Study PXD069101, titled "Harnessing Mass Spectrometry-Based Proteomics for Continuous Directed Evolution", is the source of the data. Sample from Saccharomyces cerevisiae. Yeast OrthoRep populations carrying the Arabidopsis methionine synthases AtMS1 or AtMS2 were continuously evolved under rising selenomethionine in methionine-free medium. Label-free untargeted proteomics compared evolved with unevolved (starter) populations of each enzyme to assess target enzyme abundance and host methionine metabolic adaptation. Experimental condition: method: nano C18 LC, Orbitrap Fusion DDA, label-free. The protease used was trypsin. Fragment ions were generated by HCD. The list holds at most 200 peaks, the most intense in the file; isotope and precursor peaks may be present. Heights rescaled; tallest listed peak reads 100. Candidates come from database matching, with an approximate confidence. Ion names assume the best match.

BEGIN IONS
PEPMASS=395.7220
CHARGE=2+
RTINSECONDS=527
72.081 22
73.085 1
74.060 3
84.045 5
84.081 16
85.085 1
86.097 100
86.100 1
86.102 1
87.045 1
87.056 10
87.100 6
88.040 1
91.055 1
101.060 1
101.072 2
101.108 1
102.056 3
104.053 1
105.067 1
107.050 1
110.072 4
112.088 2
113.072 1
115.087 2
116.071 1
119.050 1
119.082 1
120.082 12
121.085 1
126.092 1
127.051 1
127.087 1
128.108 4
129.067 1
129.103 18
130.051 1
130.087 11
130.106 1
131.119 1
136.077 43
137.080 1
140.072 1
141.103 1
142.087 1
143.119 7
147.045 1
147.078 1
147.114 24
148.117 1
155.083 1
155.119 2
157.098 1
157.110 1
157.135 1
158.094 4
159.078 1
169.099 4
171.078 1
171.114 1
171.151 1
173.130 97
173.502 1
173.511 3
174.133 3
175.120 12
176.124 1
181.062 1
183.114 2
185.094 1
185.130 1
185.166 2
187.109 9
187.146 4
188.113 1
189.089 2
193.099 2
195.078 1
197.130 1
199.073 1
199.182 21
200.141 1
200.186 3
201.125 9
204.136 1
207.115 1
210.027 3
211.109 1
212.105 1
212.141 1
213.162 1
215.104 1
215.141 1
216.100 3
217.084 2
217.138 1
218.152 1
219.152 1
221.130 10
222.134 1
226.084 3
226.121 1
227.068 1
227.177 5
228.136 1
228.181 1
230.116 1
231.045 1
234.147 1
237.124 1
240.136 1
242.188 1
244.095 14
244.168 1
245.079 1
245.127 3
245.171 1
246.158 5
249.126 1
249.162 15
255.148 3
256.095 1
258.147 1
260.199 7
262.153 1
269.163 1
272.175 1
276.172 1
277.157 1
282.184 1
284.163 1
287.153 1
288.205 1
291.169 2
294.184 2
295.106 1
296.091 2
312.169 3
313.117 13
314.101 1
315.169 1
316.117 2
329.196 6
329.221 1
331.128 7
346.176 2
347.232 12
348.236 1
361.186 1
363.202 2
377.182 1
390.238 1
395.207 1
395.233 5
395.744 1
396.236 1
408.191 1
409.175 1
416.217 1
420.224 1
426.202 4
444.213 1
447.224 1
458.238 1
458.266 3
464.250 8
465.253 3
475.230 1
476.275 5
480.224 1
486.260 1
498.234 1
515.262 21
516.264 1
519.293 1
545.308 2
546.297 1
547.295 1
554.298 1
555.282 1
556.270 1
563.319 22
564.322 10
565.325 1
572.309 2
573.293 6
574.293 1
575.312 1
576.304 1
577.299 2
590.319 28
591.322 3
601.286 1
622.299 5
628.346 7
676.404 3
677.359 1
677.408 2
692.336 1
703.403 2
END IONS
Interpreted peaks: y1 +K (147.114), y2 +L (260.199), y3 +S (347.232), y4 +E (476.275), y5 +N (590.319), y6 +L (703.403), b2 +SL (201.125), b3 +N (315.169), b4 +E (444.213), y1-H2O (129.103), y1-NH3 (130.087), y2-H2O (242.188), y3-H2O (329.221), y4-H2O (458.266), y5-H2O (572.309), y5-NH3 (573.293), y5-NH3^2 (287.153), b2-H2O (183.114), b4-H2O (426.202), a2 (173.130), a4 (416.217), internal-ES-CO (189.089), internal-ES-H2O (199.073), internal-LN-CO (200.141), internal-NE-CO (216.100), internal-ES (217.084), internal-NE-H2O (226.084), internal-LN (228.136), internal-NE (244.095), internal-NES-H2O (313.117), internal-NES (331.128), imm E-H2O (84.045), imm K-NH3 (84.081), imm L/I (86.097), imm N (87.056), imm K (101.108), imm E (102.056), imm K-NH3 iso1 (85.085), y1-H2O iso1 (130.106), y1 iso1 (148.117), a2 iso1 (174.133), y3 iso1 (348.236), y5-NH3 iso1 (574.293), y5 iso1 (591.322)
Likeliest peptide: SLNESLK, firm
Molecular formula: C33H59N9O13
Theoretical neutral mass: 789.4232 Da
Precursor mass error: +7.9 ppm
Share of listed intensity explained: 50%
Order taken from the database: none